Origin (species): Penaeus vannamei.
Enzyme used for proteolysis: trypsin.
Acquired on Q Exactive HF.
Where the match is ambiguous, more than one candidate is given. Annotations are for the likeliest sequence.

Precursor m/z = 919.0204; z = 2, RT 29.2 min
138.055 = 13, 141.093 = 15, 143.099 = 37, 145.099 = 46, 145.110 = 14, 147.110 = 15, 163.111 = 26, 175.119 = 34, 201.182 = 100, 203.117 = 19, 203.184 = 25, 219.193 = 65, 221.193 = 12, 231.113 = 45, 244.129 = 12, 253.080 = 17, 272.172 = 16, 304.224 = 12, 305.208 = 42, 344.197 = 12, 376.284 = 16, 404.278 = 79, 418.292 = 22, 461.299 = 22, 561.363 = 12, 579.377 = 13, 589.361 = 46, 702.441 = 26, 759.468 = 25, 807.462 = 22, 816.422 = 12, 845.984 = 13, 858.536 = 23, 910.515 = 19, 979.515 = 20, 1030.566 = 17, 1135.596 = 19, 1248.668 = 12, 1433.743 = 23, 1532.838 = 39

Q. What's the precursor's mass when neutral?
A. Take the m/z, subtract 1.00728, multiply what remains by 2, and you get 1836.026 Da.

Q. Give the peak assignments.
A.
a_1+: 376.284
b_1+: 404.278
b_2+: 461.299
a_3+: 561.363
y_2+: 579.377
b_3+: 589.361
b_4+: 702.441
b_5+: 759.468
y_4+: 807.462
b_11++: 845.984
b_6+: 858.536
p-NH3++: 910.515
y_6+: 979.515
b_8+: 1030.566
y_8+: 1135.596
y_9+: 1248.668
y_11+: 1433.743

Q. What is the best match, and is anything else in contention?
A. [+304.2054]-VGQLGVGDNNK[+304.2054]Q (prob. 0.99)

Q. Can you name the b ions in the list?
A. b1, b2, b3, b4, b5, b6, b8 and b11.

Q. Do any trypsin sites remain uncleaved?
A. 1, on the C-terminal side of K11.

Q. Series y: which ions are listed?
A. y2, y4, y6, y8, y9 and y11.